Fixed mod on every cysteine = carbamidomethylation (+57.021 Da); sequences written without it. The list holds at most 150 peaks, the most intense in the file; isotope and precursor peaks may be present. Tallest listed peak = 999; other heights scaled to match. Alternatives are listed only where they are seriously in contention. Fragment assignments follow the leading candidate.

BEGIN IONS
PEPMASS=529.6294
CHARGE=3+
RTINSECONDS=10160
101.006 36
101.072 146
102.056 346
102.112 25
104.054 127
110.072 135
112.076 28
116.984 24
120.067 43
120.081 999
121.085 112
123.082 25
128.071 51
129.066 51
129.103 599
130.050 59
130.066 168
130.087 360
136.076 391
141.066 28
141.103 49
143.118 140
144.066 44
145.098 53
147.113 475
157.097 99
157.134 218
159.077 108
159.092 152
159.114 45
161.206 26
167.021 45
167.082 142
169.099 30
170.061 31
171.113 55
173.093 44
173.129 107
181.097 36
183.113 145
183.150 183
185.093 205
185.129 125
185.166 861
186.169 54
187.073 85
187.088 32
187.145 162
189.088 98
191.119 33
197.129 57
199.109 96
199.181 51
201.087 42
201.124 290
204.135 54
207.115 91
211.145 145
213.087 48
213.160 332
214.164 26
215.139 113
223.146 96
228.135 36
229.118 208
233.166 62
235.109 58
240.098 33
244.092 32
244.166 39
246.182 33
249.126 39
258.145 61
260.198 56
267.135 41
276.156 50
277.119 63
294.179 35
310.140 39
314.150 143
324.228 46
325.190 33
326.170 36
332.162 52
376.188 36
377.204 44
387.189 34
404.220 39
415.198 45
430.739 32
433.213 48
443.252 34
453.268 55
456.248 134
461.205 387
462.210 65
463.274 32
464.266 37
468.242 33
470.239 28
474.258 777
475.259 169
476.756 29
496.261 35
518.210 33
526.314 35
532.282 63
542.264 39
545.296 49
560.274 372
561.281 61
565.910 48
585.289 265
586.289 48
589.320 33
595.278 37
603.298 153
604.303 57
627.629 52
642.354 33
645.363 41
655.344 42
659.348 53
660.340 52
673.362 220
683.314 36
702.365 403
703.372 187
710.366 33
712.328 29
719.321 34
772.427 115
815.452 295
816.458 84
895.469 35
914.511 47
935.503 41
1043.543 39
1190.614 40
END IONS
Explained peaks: y1 +K 147.113, y2 +E 276.156, y3 +T 377.204, y4 +P 474.258, y5 +E 603.298, y6 +V 702.365, y7 +I 815.452, y8 +V 914.511, y10 +FE 1190.614, b2 +VL 213.160, b6 673.362, b7 +V 772.427, y1-H2O 129.103, y1-NH3 130.087, y2-H2O 258.145, y2-NH3(2+) 130.066, y4-H2O 456.248, y4-NH3(2+) 229.118, y5-H2O 585.289, b6-H2O 655.344, a2 185.166, a6 645.363, internal PS-CO 157.097, internal PS-H2O 167.082, internal PT-CO 171.113, internal PT-H2O 181.097, internal LP-CO 183.150, internal PS 185.093, internal PT 199.109, internal SF-CO 207.115, internal LP 211.145, internal SF 235.109, internal FE-CO 249.126, internal FE 277.119, internal PSF-H2O 314.150, internal VEP 326.170, internal PSF 332.162, internal FEV 376.188, internal PSFE 461.205, internal PSFEV 560.274, imm E 102.056, imm F 120.081, imm F isotope 121.085, a2 isotope 186.169, b2 isotope 214.164, internal PSFE isotope 462.210, y4 isotope 475.259, internal PSFEV isotope 561.281, y5-H2O isotope 586.289, y5 isotope 604.303, y6 isotope 703.372, y7 isotope 816.458
ID: VLPSFEVIVEPTEK
Assignment confidence: 99%
Modified residues: none
Molecular formula: C74H119N15O23
Error: +3.8 ppm
Intensity explained: 65%
Protein match: Complement C3 (C3, P01024)
Precursor neutral mass: 1585.866 Da

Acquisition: Organism: Homo sapiens. Sample details: material: colorectal tissue, microdissected cells (FFPE); clinical group: normal mucosa. Fragmentation was carried out by HCD.